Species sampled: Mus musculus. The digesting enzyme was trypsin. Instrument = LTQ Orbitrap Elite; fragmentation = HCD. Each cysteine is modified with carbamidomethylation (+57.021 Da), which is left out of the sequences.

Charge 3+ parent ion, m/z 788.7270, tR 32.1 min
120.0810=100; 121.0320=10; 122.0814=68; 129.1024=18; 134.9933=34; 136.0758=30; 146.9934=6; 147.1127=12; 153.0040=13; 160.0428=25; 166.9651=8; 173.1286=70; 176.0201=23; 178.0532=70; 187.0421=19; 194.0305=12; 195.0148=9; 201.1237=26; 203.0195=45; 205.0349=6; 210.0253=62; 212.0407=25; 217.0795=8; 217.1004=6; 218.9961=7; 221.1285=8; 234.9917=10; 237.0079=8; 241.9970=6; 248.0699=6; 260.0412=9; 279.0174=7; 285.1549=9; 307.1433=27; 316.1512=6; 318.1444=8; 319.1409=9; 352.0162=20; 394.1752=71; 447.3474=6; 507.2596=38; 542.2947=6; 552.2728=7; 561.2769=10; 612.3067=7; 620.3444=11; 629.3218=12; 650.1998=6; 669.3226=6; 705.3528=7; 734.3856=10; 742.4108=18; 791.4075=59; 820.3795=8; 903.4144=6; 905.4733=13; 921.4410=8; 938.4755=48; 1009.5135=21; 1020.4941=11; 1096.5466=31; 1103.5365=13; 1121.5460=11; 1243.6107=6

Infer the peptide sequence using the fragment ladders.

The uncharged mass of the precursor at m/z 788.7270 (3+) is 2363.159 Da.

y ladder from the C-terminus, baseline water + proton = 19.018:
y1 147.1127: +128.0949 = K
y2 307.1433: +160.0306 = C(+57.02)
y3 394.1752: +87.0319 = S
y4 507.2596: +113.0844 = L/I
y5 620.3444: +113.0848 = L/I
y6 734.3856: +114.0412 = N
y7 791.4075: +57.0219 = G
y8 938.4755: +147.0680 = F
y9 1009.5135: +71.0380 = A
y10 1096.5466: +87.0331 = S
y11 1243.6107: +147.0641 = F
What is left from the last y ion to MH+: 1120.56 = an unresolved gap

b series (read from the N-terminus; start 1.007, a proton):
b2 201.1237: +200.1164 = a gap that fits L/I + S, or T + V (order open)
b3 316.1512: +115.0275 = D
b? 629.3218: +313.1706 = an unresolved gap
b? 742.4108: +113.0890 = L/I
b? 905.4733: +163.0625 = Y
b? 1020.4941: +115.0208 = D
b? 1121.5460: +101.0519 = T

What the steps support is [200.1164 Da]D[313.1706 Da]LYDTFSAFGNLLSCK; they leave the rest open. Read L as L or I.

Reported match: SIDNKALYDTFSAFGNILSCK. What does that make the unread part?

SI weighs 200.116, for the gap of 200.1164.
NKA weighs 313.175, for the gap of 313.1706.
Total: 2363.147 Da calculated, 2363.159 Da from the precursor.

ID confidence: very strong
Annotation: immonium F at 120.0810, y1-H2O at 129.1024, immonium Y at 136.0758, y1 at 147.1127, a2 at 173.1286, b2 at 201.1237, int. DT at 217.0795, int. SC at 248.0699, int. GNI at 285.1549, y2 at 307.1433, b3 at 316.1512, int. FGN at 319.1409, y3 at 394.1752, y4 at 507.2596, b10-H2O++ at 552.2728, b10++ at 561.2769, y5 at 620.3444, b6 at 629.3218, b12-H2O++ at 669.3226, y6 at 734.3856, b7 at 742.4108, y7 at 791.4075, b8 at 905.4733, y8-NH3 at 921.4410, y8 at 938.4755, y9 at 1009.5135, b9 at 1020.4941, y10 at 1096.5466, b10-H2O at 1103.5365, b10 at 1121.5460, y11 at 1243.6107